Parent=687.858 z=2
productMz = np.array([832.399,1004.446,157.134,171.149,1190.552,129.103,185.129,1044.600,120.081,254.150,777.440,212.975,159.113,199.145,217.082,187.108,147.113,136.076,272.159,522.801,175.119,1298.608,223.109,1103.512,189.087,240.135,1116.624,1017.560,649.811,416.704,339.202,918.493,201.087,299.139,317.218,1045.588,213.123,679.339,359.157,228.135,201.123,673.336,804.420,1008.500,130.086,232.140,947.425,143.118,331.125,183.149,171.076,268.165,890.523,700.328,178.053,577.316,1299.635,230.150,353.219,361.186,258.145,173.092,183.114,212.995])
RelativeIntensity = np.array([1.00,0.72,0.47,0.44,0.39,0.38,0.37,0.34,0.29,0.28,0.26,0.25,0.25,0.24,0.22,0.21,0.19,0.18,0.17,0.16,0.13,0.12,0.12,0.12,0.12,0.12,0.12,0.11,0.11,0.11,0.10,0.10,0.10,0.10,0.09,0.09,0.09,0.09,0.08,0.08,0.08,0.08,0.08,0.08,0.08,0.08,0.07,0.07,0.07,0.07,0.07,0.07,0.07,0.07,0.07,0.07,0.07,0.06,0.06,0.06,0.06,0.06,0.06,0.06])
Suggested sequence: SENPGISITEISK [firm, 99%]
Molecular formula: C58H99N15O23; Explained intensity: 19%; Observed mass: 1373.701 Da; Order not shown by the fragments: S1-E2, P4-G5, S7-I8, T9-S12
Peak annotations: 129.103 [y1-H2O+] | 130.086 [y1-NH3+] | 147.113 [y1+] | 189.087 [a2+] | 217.082 [b2+] | 331.125 [b3+] | 522.801 [y10++] | 577.316 [y5+] | 679.339 [prec-NH3++] | 777.440 [y7+] | 890.523 [y8+] | 1044.600 [y10+]

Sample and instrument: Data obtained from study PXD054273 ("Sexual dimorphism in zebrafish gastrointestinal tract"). Source species: Danio rerio. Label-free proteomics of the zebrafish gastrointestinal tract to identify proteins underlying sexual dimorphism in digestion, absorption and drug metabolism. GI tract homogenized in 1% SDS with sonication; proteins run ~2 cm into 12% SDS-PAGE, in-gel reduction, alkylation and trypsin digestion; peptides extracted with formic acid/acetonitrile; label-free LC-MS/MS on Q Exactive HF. Cleavage enzyme: trypsin. Fragmentation by HCD; spectra measured on Q Exactive HF.